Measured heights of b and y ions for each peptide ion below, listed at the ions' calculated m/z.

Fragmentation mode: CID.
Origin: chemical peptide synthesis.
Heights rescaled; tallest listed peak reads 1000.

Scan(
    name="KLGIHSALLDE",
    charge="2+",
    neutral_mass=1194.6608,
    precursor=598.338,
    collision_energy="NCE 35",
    peaks=[
    (242.186, 10, "b2"),
    (263.087, 150, "y2"),
    (354.214, 10, "b7^2"),
    (376.171, 60, "y3"),
    (410.756, 100, "b8^2"),
    (412.292, 60, "b4"),
    (467.298, 180, "b9^2"),
    (489.255, 40, "y4"),
    (524.811, 1000, "b10^2"),
    (534.290, 10, "y10^2"),
    (549.351, 140, "b5"),
    (560.293, 20, "y5"),
    (636.383, 30, "b6"),
    (647.325, 40, "y6"),
    (707.420, 90, "b7"),
    (784.384, 100, "y7"),
    (820.504, 240, "b8"),
    (933.588, 320, "b9"),
    (954.489, 50, "y9"),
    (1048.615, 60, "b10"),
    (1067.573, 50, "y10")
]
)

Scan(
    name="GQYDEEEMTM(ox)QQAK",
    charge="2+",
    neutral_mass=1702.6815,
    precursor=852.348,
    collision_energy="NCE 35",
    peaks=[
    (346.208, 90, "y3"),
    (349.151, 40, "b3"),
    (464.178, 30, "b4"),
    (474.267, 230, "y4"),
    (593.220, 100, "b5"),
    (621.302, 260, "y5"),
    (678.276, 40, "y11^2"),
    (722.350, 1000, "y6"),
    (759.808, 310, "y12^2"),
    (823.837, 30, "y13^2"),
    (982.433, 900, "y8"),
    (1083.394, 180, "b9"),
    (1111.476, 410, "y9"),
    (1230.429, 240, "b10"),
    (1240.518, 180, "y10"),
    (1355.545, 290, "y11"),
    (1358.488, 130, "b11"),
    (1486.546, 170, "b12"),
    (1518.609, 70, "y12"),
    (1557.583, 190, "b13")
]
)

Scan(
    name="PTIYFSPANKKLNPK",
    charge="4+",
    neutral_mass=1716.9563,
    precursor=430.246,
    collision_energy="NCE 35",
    peaks=[
    (199.108, 10, "b2"),
    (244.166, 10, "y2"),
    (300.197, 10, "y5^2"),
    (312.192, 20, "b3"),
    (337.210, 350, "y9^3"),
    (358.208, 10, "y3"),
    (366.221, 150, "y10^3"),
    (415.243, 50, "y11^3"),
    (416.564, 40, "b11^3"),
    (421.266, 90, "y7^2"),
    (456.785, 80, "y8^2"),
    (469.598, 30, "y12^3"),
    (471.293, 20, "y4"),
    (475.255, 160, "b4"),
    (505.311, 1000, "y9^2"),
    (507.293, 80, "y13^3"),
    (524.624, 20, "b14^3"),
    (540.975, 40, "y14^3"),
    (548.827, 250, "y10^2"),
    (599.388, 10, "y5"),
    (622.324, 290, "b5"),
    (624.343, 20, "b11^2"),
    (703.893, 30, "y12^2"),
    (709.356, 20, "b6")
]
)

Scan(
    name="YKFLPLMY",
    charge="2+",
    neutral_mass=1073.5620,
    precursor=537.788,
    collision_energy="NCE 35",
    peaks=[
    (182.081, 80, "y1"),
    (292.166, 40, "b2"),
    (313.122, 80, "y2"),
    (439.234, 20, "b3"),
    (447.251, 120, "b7^2"),
    (456.257, 20, "y7^2"),
    (523.258, 1000, "y4"),
    (552.318, 760, "b4"),
    (636.343, 20, "y5"),
    (762.455, 90, "b6"),
    (783.411, 40, "y6"),
    (893.495, 220, "b7")
]
)

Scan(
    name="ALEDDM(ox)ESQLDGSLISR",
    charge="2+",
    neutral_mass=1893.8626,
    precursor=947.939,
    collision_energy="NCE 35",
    peaks=[
    (375.235, 270, "y3"),
    (429.198, 30, "b4"),
    (488.319, 330, "y4"),
    (544.225, 60, "b5"),
    (575.351, 190, "y5"),
    (632.373, 900, "y6"),
    (676.330, 10, "y12^2"),
    (691.260, 90, "b6"),
    (733.843, 10, "y13^2"),
    (747.400, 1000, "y7"),
    (791.357, 60, "y14^2"),
    (820.303, 260, "b7"),
    (855.878, 200, "y15^2"),
    (860.484, 780, "y8"),
    (907.335, 220, "b8"),
    (912.420, 50, "y16^2"),
    (988.542, 350, "y9"),
    (1035.394, 280, "b9"),
    (1075.574, 680, "y10"),
    (1148.478, 460, "b10"),
    (1204.617, 240, "y11"),
    (1263.505, 460, "b11"),
    (1320.526, 90, "b12"),
    (1351.652, 180, "y12"),
    (1407.558, 160, "b13"),
    (1466.679, 130, "y13"),
    (1520.642, 140, "b14"),
    (1581.706, 130, "y14"),
    (1633.726, 380, "b15"),
    (1710.749, 30, "y15"),
    (1720.758, 70, "b16")
]
)